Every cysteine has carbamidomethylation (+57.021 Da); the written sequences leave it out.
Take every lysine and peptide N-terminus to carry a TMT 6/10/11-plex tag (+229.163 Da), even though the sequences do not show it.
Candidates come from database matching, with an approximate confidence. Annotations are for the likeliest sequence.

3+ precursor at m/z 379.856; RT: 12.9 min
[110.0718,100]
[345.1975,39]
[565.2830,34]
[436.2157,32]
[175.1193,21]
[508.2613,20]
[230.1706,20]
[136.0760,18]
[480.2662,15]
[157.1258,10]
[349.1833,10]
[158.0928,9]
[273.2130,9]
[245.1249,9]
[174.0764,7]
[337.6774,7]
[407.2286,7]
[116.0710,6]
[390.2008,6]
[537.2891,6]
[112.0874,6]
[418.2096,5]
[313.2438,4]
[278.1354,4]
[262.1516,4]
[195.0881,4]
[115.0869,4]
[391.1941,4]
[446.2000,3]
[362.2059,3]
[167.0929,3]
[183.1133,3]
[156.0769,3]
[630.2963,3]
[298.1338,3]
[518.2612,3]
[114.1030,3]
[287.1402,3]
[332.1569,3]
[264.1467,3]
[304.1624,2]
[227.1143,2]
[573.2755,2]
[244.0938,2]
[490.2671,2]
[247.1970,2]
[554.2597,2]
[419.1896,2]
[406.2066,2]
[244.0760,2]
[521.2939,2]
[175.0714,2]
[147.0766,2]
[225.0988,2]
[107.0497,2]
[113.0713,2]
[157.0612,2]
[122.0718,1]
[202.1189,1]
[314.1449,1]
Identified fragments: 175.1193 y1 +R; 262.1516 y2 +S; 349.1833 y3 +S; 436.2157 y4 +S; 573.2755 y5 +H; 287.1402 y5^2; 630.2963 y6 +G; 345.1975 b1 +D; 508.2613 b2 +Y; 565.2830 b3 +G; 158.0928 y1-17; 245.1249 y2-17; 332.1569 y3-17; 418.2096 y4-18; 419.1896 y4-17; 278.1354 y5-18^2; 480.2662 a2; 537.2891 a3; 147.0766 SS-28 internal; 157.0612 SS-18 internal; 167.0929 GH-28 internal; 175.0714 SS internal; 195.0881 GH internal; 225.0988 HS internal; 110.0718 immonium H; 112.0874 immonium R-17; 136.0760 immonium Y; 230.1706 tag ion
Rank 1: DYGHSSSR
Certainty: 0.99
Mods: only the fixed ones | Monoisotopic mass: 1136.5413 Da | Explained intensity: 77% | Cleavages seen: 7 of 7 | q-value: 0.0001 | Species: Mus musculus | Residues the ladder does not order: none

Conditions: The sample material stems from Mus musculus. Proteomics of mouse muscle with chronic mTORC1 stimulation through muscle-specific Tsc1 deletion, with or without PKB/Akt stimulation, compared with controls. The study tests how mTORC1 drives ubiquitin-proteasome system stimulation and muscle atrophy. The sample: material: skeletal muscle. The digesting enzyme was trypsin. Acquired on Q Exactive HF.